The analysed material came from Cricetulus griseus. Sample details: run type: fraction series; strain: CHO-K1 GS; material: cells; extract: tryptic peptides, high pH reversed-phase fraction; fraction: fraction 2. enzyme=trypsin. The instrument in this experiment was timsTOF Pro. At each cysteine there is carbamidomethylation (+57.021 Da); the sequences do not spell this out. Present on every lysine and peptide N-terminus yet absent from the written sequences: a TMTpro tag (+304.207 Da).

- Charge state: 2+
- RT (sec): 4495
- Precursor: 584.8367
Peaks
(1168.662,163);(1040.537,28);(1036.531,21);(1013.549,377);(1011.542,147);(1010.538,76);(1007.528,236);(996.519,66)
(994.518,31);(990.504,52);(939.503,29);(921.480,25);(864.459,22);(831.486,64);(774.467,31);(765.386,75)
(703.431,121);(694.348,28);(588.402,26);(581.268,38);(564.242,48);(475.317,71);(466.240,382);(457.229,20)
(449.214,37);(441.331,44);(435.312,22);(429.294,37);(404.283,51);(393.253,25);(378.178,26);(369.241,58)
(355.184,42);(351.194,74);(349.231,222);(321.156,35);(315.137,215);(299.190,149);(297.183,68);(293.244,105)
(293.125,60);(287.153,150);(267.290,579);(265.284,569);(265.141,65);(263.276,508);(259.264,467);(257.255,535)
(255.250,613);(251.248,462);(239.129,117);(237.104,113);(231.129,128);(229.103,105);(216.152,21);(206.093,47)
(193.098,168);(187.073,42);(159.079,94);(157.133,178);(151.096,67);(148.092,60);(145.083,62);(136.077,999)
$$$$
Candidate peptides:
* VAIDAGYR	almost certain
Molecular formula: C46[13C]7H86N12[15N]2O15
Precursor mass error: +1.4 ppm
Share of listed intensity explained: 23%
Backbone bonds with an ion: 6 of 7
Protein: Aldose reductase-related protein 2 (AKR1B8, O08782)
Precursor neutral mass: 1167.659 Da
Residues the ladder does not order: Y7-R8
Fragment assignments:
466.240  y4
581.268  y5
694.348  y6
765.386  y7
404.283  b1
475.317  b2
588.402  b3
703.431  b4
774.467  b5
831.486  b6
321.156  y2-NH3
378.178  y3-NH3
449.214  y4-NH3
564.242  y5-NH3
1168.662  precursor
136.077  Y immonium